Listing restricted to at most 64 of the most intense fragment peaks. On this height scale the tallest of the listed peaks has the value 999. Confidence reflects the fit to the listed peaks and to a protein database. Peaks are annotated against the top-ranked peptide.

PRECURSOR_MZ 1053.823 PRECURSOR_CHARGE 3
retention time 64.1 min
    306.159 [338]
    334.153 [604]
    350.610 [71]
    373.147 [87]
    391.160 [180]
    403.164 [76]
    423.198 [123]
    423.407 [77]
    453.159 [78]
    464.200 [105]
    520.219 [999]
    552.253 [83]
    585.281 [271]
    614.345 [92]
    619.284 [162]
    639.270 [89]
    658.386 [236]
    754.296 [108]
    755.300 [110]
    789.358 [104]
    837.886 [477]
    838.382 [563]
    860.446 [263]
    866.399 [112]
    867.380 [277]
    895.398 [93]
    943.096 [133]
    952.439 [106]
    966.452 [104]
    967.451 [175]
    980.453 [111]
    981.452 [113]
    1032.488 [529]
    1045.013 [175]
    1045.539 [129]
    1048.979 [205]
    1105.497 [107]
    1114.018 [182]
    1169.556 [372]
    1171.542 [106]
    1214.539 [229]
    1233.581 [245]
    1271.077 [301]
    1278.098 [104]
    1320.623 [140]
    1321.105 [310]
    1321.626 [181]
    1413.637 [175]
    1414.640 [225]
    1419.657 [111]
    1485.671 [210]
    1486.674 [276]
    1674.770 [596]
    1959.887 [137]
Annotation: 306.159 (a2), 334.153 (b2), 373.147 (internal WE[Carbamidomethyl]), 423.198 (internal HGID), 520.219 (b3), 585.281 (y10^2), 619.284 (b4), 658.386 (y5), 789.358 (y14^2), 837.886 (y15^2), 838.382 (y15^2 13C), 860.446 (y7), 895.398 (y16^2), 980.453 (y18^2), 1032.488 (y9), 1048.979 (y19^2), 1169.556 (y10), 1214.539 (y22^2), 1271.077 (y23^2), 1320.623 (y24^2), 1413.637 (y25^2), 1419.657 (y12), 1485.671 (b12), 1486.674 (b12 13C), 1674.770 (y15), 1959.887 (y18)
Putative peptide: FWE[Carbamidomethyl]VISDEHGIDPTGSYHGDSDLQLER
Match probability: 0.90
Other candidates: nothing close
Mods: carbamidomethylation on E3
Elemental formula: C138H199N37O49
Bonds covered: 14 of 26
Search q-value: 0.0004
Residues whose order the peaks leave open: F1-W2, S6-E8, G10-I11, T14-G15, S16-Y17, G19-D20, S21-D22, L23-R27

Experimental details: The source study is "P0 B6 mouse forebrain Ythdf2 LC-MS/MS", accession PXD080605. The analysed material came from Mus musculus. Recorded for this sample: strain: C57BL/6; material: forebrain; time: postnatal day 0; genotype: wild type; treatment: Ythdf2 antibody pull-down; extract: co-immunoprecipitation, in-gel digest. The peptides result from digestion with trypsin. The mass spectrometer used was Q Exactive Plus, with HCD as the fragmentation method.